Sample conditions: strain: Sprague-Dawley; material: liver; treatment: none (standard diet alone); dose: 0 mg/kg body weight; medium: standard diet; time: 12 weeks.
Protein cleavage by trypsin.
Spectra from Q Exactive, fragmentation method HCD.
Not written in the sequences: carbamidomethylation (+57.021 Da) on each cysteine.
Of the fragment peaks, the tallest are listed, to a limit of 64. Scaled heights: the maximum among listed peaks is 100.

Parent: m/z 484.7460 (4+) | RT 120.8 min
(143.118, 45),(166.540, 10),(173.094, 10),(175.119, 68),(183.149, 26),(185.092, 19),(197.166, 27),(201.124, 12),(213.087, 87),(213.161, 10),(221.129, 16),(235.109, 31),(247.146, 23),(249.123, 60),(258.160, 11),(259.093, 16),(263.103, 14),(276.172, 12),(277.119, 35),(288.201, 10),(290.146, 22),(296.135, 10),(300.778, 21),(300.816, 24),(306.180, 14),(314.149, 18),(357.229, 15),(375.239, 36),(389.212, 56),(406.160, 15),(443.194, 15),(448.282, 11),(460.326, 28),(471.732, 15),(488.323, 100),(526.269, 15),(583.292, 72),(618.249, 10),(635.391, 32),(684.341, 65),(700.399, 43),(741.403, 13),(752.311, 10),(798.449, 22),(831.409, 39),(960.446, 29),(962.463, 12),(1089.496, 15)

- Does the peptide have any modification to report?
  None.

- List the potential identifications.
  KFVIPDFEEFTGHVDR [0.99]

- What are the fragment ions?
  - y1+, 175.119
- int PD-CO, 185.092
- int PD, 213.087
- int VI, 213.161
- int FT-CO, 221.129
- int DF-CO, 235.109
- int FV, 247.146
- int FT, 249.123
- b2-H2O+, 258.160
- int EE, 259.093
- int DF, 263.103
- b2+, 276.172
- int FE, 277.119
- y2+, 290.146
- int TGH, 296.135
- b3-H2O+, 357.229
- b3+, 375.239
- y3+, 389.212
- int FEE, 406.160
- a4+, 460.326
- b4+, 488.323
- y4+, 526.269
- y5+, 583.292
- y6+, 684.341
- b6+, 700.399
- y7+, 831.409
- y8+, 960.446
- y9+, 1089.496

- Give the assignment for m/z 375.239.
  The signal at m/z 375.239 is annotated b3+: the first 3 residues (KFV), charge 1+.

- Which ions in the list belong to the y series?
  y1, y2, y3, y4, y5, y6, y7, y8 and y9.